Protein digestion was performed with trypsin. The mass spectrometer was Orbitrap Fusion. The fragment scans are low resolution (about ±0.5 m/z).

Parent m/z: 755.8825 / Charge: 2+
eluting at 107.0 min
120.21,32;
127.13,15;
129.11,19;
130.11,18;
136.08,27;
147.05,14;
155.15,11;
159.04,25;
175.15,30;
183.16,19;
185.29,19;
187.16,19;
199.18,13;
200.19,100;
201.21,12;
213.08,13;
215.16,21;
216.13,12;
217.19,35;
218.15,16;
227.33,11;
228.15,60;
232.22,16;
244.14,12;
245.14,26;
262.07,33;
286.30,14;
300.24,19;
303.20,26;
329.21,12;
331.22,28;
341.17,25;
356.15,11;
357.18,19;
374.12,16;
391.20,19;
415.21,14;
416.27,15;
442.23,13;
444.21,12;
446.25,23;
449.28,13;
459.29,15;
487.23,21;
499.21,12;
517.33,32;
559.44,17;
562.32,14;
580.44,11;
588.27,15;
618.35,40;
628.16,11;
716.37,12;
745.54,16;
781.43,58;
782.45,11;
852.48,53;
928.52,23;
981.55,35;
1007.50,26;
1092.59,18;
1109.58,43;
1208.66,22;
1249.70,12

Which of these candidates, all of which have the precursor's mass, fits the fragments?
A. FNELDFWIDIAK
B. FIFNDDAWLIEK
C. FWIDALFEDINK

Candidate A. Matched b and y ions: 10 for A, 1 for B and 4 for C.

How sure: 0.99
Fragment assignments:
129.11 → y1-H2O
147.05 → y1
159.04 → W immonium
200.19 → y2-H2O
244.14 → b2-H2O
245.14 → b2-NH3
262.07 → b2
331.22 → y3
374.12 → b3-NH3
391.20 → b3
446.25 → y4
487.23 → b4-NH3
559.44 → y5
745.54 → y6
1007.50 → y8
1249.70 → y10